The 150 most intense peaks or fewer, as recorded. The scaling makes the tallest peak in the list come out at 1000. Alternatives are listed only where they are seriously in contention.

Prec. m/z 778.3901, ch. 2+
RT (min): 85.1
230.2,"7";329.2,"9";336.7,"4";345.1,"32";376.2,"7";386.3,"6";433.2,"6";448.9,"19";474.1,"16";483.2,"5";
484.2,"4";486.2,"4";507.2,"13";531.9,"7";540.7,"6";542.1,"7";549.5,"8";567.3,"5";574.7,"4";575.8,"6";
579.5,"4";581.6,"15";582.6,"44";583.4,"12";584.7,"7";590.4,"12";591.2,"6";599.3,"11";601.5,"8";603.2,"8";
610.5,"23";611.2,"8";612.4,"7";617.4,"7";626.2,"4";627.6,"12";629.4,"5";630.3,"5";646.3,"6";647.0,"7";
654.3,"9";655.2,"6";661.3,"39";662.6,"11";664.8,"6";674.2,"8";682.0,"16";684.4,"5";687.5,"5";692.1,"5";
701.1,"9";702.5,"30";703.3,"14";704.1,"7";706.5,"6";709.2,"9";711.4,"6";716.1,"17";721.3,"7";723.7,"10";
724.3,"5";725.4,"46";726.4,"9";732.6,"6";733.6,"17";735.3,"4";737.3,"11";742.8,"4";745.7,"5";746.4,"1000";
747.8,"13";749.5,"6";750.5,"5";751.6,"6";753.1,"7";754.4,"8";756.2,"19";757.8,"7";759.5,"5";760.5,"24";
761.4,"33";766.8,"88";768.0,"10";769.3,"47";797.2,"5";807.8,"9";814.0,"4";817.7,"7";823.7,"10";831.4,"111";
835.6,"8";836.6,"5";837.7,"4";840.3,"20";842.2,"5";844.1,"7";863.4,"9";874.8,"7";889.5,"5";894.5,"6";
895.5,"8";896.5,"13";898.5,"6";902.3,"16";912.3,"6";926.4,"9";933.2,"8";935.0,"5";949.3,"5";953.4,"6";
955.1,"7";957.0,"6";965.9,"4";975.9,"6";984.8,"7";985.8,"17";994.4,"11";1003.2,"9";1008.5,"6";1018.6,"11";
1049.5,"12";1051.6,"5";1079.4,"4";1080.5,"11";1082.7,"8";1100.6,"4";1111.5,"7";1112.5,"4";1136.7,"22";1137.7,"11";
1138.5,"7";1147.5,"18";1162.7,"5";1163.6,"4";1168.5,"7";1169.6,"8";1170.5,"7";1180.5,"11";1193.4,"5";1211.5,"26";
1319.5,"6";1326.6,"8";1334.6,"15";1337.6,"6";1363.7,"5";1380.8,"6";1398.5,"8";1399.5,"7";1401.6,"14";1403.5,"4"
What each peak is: 345.1 is b1, 725.4 is y4, 726.4 is y4 iso1, 769.3 is parent-H2O++, 831.4 is b5, 840.3 is y5, 1211.5 is y8
Plausible peptides:
1. (+229.16)-N(+0.98)EELDAM(+15.99)MK(+229.16) [0.85]
PTMs: a TMT 6/10/11-plex tag on the N-terminus, deamidation on N1, oxidation on M7 and a TMT 6/10/11-plex tag on K9
Calculated mass: 1554.7675 Da
Precursor mass error: -1.2 ppm
Measured neutral mass: 1554.766 Da
Residues whose order the peaks leave open: E2-L4, A6-K9

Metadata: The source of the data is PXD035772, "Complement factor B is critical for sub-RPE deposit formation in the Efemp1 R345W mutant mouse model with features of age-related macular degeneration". The sample under study is from Mus musculus. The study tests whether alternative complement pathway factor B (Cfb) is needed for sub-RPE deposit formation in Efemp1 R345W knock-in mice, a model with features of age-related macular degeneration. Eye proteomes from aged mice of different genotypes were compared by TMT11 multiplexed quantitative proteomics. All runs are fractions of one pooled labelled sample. The digest was prepared with trypsin. Instrument = Orbitrap Fusion Lumos; fragmentation = CID. MS2 resolution: low (0.5 m/z tolerance).